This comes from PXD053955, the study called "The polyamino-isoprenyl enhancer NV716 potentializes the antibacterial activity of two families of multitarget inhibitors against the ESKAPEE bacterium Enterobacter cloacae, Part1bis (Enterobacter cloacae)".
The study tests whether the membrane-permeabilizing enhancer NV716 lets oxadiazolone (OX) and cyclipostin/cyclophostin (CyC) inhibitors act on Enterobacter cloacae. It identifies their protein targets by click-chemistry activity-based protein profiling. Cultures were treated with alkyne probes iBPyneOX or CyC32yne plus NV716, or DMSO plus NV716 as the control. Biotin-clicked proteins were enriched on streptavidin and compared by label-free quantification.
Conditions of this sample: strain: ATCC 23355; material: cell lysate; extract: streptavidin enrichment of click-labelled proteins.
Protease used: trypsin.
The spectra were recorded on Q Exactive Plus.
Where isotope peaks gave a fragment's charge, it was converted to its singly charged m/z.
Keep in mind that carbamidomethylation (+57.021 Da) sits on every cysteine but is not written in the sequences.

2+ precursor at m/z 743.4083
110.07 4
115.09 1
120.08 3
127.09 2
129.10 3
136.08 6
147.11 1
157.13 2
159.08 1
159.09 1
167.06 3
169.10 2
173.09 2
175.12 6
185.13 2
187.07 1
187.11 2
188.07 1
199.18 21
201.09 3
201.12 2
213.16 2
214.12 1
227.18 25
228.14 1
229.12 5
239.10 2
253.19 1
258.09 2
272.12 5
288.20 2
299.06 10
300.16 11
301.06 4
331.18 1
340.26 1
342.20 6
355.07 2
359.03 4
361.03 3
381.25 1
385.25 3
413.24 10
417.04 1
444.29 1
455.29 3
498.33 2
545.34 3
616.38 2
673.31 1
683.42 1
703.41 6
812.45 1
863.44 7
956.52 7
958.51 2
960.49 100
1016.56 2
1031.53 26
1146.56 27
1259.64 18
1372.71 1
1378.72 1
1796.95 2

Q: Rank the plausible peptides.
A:
1. ILLDAPCSATGVIR (confident, 99%)

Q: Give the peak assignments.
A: 175.12 is y1, 288.20 is y2, 444.29 is y4, 545.34 is y5, 616.38 is y6, 703.41 is y7, 863.44 is y8, 960.49 is y9, 1031.53 is y10, 1146.56 is y11, 1259.64 is y12, 227.18 is b2, 340.26 is b3, 455.29 is b4, 199.18 is a2, 159.08 is internal SA, 169.10 is internal AP, 173.09 is internal AT, 187.07 is internal DA, 201.12 is internal LD-CO, 213.16 is internal VI, 229.12 is internal LD, 258.09 is internal PC, 300.16 is internal LDA, 342.20 is internal LLD, 413.24 is internal LLDA